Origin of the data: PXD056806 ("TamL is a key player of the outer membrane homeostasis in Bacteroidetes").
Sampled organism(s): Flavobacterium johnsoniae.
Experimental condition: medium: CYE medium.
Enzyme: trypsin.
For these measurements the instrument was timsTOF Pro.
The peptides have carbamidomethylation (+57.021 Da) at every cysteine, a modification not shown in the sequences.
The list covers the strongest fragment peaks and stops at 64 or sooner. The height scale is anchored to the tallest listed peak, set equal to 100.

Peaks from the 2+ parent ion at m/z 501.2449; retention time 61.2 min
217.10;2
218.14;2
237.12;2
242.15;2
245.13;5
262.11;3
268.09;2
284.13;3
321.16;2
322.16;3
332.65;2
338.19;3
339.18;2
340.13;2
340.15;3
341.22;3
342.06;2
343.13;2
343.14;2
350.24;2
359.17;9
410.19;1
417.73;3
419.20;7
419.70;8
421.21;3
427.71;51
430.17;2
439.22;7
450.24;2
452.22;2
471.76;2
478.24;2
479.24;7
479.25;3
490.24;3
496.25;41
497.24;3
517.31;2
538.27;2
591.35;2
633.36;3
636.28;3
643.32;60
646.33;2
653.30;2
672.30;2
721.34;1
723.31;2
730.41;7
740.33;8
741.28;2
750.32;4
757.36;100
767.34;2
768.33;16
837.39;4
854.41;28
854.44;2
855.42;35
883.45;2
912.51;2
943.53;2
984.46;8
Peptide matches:
1. FPNFGTYR | very strong, 99%
PTMs: none; Matched intensity: 67%; Backbone bonds with an ion: 5 of 7; Measured neutral mass: 1000.475 Da; Termini: one end was not made by the enzyme
Fragment assignments: b2 = 245.13; y2-17 = 321.16; y5(2+) = 322.16; b3 = 359.17; y7-17(2+) = 419.20; y7-17(2+) 13C = 419.70; y7(2+) = 427.71; y3 = 439.22; y4-18 = 478.24; y4 = 496.25; y5 = 643.32; y6-17 = 740.33; y6 = 757.36; y7-17 = 837.39; y7 = 854.41